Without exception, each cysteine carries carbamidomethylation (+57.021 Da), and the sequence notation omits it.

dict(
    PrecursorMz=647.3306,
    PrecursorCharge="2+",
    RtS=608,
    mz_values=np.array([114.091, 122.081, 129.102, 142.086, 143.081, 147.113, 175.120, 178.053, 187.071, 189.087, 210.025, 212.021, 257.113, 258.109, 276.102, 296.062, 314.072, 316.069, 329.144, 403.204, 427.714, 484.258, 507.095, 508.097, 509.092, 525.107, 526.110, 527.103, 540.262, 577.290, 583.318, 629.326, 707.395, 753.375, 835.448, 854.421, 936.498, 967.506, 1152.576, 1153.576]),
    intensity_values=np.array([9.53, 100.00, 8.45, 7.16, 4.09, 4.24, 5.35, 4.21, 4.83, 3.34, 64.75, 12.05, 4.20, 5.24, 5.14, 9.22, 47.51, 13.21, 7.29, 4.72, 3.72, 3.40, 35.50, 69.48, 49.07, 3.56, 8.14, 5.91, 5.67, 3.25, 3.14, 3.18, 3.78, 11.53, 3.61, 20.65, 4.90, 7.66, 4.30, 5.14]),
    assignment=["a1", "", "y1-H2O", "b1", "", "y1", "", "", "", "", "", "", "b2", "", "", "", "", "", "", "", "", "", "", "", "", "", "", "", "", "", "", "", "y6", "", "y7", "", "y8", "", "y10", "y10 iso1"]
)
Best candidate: [Acetyl]-VDTTQTTTEKK (confidence 0.90)
Calculated mass: 1292.6460 Da
Neutral mass: 1292.647 Da

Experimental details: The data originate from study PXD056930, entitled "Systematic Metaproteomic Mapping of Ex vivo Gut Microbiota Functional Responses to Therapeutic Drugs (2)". Protease for the digest: trypsin. Instrument: Orbitrap Exploris 480, HCD.